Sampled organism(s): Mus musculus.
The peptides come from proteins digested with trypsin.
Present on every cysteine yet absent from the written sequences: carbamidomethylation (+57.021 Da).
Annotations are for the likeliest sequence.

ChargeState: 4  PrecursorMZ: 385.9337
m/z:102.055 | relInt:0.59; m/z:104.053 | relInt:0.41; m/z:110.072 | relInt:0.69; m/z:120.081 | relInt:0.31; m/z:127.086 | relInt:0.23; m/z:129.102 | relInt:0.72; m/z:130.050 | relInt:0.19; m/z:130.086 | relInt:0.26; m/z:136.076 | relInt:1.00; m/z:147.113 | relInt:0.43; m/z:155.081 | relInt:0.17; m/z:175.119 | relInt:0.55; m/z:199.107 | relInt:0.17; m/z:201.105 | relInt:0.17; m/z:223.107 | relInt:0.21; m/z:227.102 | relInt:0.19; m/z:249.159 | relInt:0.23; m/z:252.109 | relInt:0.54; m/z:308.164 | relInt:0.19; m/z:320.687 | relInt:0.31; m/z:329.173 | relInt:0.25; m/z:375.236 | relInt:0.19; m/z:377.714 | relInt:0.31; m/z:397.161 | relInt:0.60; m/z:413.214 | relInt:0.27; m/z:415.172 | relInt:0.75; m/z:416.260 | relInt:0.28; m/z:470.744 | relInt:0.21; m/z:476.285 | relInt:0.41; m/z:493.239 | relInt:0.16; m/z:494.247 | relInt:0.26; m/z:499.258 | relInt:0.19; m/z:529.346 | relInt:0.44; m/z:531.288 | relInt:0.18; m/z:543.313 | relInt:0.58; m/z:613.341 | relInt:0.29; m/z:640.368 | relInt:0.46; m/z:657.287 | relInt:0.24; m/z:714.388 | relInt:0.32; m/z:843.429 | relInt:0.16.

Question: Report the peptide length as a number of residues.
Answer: It contains 13 residues.

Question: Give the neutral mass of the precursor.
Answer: Computed: 1539.706 Da. Method: (m/z − 1.00728) × 4.

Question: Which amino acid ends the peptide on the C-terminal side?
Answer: Arginine, R.

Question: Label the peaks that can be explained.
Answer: 102.055 Imm-E | 110.072 Imm-H | 127.086 int GP-CO | 136.076 Imm-Y | 155.081 int GP | 175.119 y1 | 199.107 int PE-CO | 227.102 int PE | 252.109 b2 | 375.236 y3 | 397.161 b3-H2O | 413.214 y7-H2O²⁺ | 415.172 b3 | 470.744 y8²⁺ | 476.285 y4 | 499.258 y9²⁺ | 613.341 y5 | 714.388 y6 | 843.429 y7

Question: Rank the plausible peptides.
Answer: HNYEGPETHTSLR
Confidence: high

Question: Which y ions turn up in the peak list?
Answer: y1, y3, y4, y5, y6, y7, y8 and y9.

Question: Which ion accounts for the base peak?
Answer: m/z 136.076 is labelled Imm-Y, which refers to the immonium ion of tyrosine.